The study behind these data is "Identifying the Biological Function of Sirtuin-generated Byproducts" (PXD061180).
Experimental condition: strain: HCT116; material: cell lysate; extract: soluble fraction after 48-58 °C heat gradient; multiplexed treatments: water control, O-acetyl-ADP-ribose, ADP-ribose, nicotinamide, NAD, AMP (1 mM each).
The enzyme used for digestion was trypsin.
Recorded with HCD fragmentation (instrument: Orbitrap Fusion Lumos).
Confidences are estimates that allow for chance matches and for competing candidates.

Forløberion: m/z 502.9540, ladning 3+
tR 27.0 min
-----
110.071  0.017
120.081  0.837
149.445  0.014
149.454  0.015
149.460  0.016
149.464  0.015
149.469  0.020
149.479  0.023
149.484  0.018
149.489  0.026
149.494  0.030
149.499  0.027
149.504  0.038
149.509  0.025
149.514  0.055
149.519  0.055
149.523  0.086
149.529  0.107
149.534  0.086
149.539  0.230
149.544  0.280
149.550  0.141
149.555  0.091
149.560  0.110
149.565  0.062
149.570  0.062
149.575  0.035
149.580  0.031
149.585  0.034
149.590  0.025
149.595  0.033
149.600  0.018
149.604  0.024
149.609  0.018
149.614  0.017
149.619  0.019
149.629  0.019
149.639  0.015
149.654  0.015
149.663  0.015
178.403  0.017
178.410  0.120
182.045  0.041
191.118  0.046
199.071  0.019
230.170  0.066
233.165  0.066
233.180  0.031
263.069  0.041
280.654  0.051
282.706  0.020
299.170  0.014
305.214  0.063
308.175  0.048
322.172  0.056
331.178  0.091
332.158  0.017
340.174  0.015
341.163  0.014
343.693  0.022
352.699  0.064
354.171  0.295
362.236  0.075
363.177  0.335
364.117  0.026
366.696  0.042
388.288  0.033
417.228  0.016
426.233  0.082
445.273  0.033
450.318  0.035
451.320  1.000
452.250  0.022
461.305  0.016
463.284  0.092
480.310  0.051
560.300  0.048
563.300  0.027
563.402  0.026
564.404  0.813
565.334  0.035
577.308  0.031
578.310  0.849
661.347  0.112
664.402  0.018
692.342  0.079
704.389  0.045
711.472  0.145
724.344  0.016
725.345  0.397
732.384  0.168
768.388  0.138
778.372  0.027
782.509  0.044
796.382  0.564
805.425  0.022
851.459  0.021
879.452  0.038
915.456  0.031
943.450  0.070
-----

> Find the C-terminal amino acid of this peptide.
K (lysine).

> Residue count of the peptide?
8 residues.

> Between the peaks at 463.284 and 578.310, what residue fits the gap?
Here the gap is 115.026, a match for aspartate (D) with its residue mass of 115.027.

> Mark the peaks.
ion	m/z
imm. F	120.081
internal DM(+15.99)	263.069
y(2)^2+	282.706
whole tag	305.214
b(1)	362.236
internal TDM(+15.99)	364.117
b(2)-H2O	445.273
y(1)	451.320
b(2)	463.284
b(3)-H2O	560.300
y(2)	564.404
b(3)	578.310
b(4)-CH4SO	661.347
y(3)	711.472
b(4)	725.345
b(5)-CH4SO	732.384
a(5)	768.388
b(5)-H2O	778.372
y(4)	782.509
b(5)	796.382
b(6)-CH4SO	879.452
a(6)	915.456
b(6)	943.450

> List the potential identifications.
* (+304.21)-GTDM(+15.99)AFLK(+304.21) - 99%

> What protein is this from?
rRNA N(6)-adenosine-methyltransferase METTL5 (METTL5, Q9NRN9), residues 136 to 143.